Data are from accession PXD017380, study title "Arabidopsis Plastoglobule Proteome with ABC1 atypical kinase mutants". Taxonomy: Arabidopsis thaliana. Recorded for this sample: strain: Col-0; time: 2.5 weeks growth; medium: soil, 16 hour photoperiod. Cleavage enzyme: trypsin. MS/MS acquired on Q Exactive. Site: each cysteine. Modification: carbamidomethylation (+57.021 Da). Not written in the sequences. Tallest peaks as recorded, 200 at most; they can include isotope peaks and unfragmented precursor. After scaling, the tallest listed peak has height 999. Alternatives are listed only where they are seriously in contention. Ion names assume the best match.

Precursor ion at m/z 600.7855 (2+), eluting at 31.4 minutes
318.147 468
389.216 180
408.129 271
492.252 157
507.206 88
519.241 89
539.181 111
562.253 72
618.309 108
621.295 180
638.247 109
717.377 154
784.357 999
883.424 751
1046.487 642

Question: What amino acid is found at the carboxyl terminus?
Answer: Residue: lysine (K).

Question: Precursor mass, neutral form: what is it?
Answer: 1199.556 Da, from (m/z − 1.00728) × 2.

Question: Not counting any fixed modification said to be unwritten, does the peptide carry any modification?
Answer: No, none.

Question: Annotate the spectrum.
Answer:
492.252,y4
621.295,y5 +E
784.357,y6 +Y
883.424,y7 +V
1046.487,y8 +Y
318.147,b3 +GPY
539.181,internal YEDM

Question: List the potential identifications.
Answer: GPYVYEDMVK
Assignment confidence: firm, 99%